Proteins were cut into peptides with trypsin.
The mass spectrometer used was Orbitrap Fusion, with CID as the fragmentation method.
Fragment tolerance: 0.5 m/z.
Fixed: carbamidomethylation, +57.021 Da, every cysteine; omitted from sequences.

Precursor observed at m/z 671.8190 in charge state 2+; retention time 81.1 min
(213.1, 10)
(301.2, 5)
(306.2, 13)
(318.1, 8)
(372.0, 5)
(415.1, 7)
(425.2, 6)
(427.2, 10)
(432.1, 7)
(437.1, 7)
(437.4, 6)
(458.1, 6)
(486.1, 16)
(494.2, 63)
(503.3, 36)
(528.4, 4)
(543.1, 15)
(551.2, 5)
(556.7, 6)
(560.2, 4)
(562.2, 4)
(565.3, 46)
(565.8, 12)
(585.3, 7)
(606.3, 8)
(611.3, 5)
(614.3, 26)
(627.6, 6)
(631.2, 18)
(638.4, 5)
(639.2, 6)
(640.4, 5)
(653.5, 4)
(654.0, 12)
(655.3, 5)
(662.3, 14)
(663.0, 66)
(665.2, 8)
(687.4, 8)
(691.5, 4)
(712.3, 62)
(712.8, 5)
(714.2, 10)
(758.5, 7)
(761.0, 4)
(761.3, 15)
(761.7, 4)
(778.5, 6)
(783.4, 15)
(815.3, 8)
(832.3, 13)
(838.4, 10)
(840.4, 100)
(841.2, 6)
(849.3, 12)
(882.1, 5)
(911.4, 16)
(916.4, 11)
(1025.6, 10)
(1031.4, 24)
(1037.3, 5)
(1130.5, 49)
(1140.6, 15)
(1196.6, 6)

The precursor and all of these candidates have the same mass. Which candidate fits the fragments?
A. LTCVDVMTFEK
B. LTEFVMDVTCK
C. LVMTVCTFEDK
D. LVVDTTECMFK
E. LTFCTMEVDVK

The answer is LVVDTTECMFK, option D. Matches among the b and y ions: 2 for A, 2 for B, 5 for C, 13 for D and 1 for E.

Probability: 99%
Annotation: 213.1 b2 | 425.2 y3 | 427.2 b4 | 528.4 b5 | 565.8 y9++ | 585.3 y4 | 611.3 b6-H2O | 663.0 parent-H2O++ | 714.2 y5 | 758.5 b7 | 815.3 y6 | 916.4 y7 | 1031.4 y8 | 1130.5 y9 | 1196.6 b10